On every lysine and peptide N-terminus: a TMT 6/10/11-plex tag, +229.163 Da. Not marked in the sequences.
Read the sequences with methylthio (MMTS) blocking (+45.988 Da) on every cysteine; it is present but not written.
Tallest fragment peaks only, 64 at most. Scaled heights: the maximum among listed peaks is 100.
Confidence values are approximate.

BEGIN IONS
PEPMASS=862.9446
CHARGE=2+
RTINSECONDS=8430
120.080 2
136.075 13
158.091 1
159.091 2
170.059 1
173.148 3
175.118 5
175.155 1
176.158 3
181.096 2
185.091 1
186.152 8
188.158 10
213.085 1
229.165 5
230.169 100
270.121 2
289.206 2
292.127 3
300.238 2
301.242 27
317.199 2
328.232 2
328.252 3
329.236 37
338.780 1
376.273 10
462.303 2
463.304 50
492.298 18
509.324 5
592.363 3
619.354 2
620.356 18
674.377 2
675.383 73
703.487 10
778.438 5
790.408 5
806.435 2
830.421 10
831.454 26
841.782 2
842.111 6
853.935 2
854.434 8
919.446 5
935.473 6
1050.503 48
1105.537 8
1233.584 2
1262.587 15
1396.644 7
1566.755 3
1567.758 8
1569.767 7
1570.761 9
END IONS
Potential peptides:
1. VYQWEDPDSK 99%
Modified residues: only the fixed ones; Calculated monoisotopic mass: 1723.8823 Da; Precursor error: -4.4 ppm; Intensity explained: 76%; Bond coverage: 8 of 9; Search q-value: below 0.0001; Source protein: Fatty acid synthase (Fasn, P12785); Residues: 958-967; Protein's organism: Rattus norvegicus; Measured neutral mass: 1723.875 Da; Order not fixed by the main ion series: P7-D8
Identified fragments: immonium Y = 136.075 | immonium W = 159.091 | DP-CO internal = 185.091 | DP internal = 213.085 | cleaved tag = 230.169 | YQ internal = 292.127 | a1 = 301.242 | b1 = 329.236 | y1 = 376.273 | y2 = 463.304 | b2 = 492.298 | a3 = 592.363 | b3 = 620.356 | y4 = 675.383 | a4 = 778.438 | y5 = 790.408 | b4 = 806.435 | parent-H2O^2 = 853.935 | parent-NH3^2 = 854.434 | y6 = 919.446 | b5 = 935.473 | b6 = 1050.503 | y7 = 1105.537 | y8 = 1233.584 | b8 = 1262.587 | y9 = 1396.644

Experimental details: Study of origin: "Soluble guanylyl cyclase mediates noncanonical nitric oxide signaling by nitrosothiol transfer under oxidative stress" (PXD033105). The study's record names Mus musculus and Rattus norvegicus. Digestion of the proteins employed trypsin. Instrument = Q Exactive HF.